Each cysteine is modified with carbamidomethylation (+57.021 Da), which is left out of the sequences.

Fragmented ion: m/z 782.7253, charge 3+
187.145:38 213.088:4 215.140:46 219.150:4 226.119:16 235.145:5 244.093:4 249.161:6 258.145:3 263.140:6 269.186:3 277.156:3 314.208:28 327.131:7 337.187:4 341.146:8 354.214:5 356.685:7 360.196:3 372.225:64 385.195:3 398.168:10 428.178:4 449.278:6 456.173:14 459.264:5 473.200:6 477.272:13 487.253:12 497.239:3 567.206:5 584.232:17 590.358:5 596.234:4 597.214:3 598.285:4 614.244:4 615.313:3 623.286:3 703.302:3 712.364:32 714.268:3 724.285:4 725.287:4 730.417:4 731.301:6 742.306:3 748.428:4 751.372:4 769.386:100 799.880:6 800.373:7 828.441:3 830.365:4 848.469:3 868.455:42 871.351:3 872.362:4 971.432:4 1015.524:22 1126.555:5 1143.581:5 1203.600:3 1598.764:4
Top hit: TLVYIGTPDNEQFVGPQDPQK
Estimated probability: 99%
Next best: -
Mods: none; Error: +0.1 ppm; Intensity explained: 86%; Bond coverage: 13 of 20; Species: Gibberella zeae; Neutral mass: 2345.154 Da; Order taken from the database: T1-L2, G6-T7, P8-E11, P19-K21
Matched peaks: 187.145 -> a2 | 213.088 -> int. PD | 215.140 -> b2 | 226.119 -> int. PQ | 235.145 -> int. VY-CO | 244.093 -> int. NE | 249.161 -> int. YI-CO | 258.145 -> y2-NH3 | 263.140 -> int. VY | 277.156 -> int. YI | 314.208 -> b3 | 327.131 -> int. PDN | 341.146 -> int. PQD | 354.214 -> y3-H2O | 356.685 -> y6++ | 372.225 -> y3 | 385.195 -> y7++ | 398.168 -> int. GPQD | 428.178 -> int. TPDN | 449.278 -> a4 | 456.173 -> int. PDNE | 459.264 -> b4-H2O | 477.272 -> b4 | 487.253 -> y4 | 584.232 -> int. PDNEQ | 590.358 -> b5 | 598.285 -> y5-NH3 | 615.313 -> y5 | 712.364 -> y6 | 730.417 -> b7-H2O | 731.301 -> int. PDNEQF | 748.428 -> b7 | 751.372 -> y7-H2O | 769.386 -> y7 | 799.880 -> y14++ | 868.455 -> y8 | 1015.524 -> y9 | 1126.555 -> y10-NH3 | 1143.581 -> y10 | 1203.600 -> b11

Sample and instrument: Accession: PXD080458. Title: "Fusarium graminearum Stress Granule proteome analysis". The sample derives from Fusarium graminearum. Conditions of this sample: extract: stress granule-enriched fraction. Digestion enzyme: trypsin. The data come from Q Exactive.